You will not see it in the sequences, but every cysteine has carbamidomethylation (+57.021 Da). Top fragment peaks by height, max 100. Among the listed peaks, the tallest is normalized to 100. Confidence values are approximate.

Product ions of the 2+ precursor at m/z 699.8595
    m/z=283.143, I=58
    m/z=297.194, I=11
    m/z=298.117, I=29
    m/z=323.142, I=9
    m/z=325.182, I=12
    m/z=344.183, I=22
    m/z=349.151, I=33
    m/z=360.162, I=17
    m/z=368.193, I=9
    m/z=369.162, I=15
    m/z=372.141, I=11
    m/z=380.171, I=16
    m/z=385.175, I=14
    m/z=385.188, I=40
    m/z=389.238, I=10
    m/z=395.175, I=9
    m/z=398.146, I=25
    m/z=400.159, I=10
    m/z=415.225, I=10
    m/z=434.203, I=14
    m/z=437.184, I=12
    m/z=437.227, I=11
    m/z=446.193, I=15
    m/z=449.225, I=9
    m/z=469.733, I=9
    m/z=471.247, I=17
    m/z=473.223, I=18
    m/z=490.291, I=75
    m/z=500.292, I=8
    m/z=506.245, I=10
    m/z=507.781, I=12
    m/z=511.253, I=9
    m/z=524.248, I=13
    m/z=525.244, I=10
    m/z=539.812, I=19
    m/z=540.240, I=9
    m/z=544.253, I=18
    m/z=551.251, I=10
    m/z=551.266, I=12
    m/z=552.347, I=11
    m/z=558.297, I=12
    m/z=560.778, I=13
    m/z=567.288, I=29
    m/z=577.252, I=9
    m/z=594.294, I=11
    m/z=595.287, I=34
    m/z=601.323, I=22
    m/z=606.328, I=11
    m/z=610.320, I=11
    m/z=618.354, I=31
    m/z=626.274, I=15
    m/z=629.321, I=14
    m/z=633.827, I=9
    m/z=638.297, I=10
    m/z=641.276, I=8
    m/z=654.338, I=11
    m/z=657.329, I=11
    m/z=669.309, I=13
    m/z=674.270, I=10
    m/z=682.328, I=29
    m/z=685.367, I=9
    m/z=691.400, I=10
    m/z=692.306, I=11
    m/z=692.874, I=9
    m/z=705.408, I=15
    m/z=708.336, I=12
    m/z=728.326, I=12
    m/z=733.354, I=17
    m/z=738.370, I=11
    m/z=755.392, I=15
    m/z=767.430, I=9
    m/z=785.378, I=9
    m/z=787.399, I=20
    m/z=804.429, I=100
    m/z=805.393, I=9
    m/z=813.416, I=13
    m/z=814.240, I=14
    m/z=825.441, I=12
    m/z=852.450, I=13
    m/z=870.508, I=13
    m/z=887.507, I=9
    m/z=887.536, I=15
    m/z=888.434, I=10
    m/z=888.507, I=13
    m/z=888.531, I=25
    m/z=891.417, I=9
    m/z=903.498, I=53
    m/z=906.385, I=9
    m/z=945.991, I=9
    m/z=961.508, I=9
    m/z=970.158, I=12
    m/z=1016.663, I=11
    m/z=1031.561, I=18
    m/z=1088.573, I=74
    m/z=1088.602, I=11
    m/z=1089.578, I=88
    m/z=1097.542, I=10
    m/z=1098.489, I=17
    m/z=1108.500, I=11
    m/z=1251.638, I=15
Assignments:
mz,ion
283.143,a2
344.183,internal TLE
349.151,internal YGQ
389.238,y3
490.291,y4
595.287,b5
601.323,y5-NH3
618.354,y5
787.399,y6-NH3
804.429,y6
891.417,b7-H2O
903.498,y7
1031.561,y8
1088.573,y9
1089.578,y9 13C
1251.638,y10
Best candidate: FYGQVWQTLEK 0.99
Chemical formula: C67H95N15O18
Calculated monoisotopic mass: 1397.6980 Da
Precursor error: +4.6 ppm
Matched intensity: 38%
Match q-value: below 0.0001

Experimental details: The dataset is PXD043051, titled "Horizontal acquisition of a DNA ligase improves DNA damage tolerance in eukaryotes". The sample was sourced from Adineta vaga. The sample: material: whole animal soluble protein extract. Digest: trypsin. Data were collected on timsTOF Pro.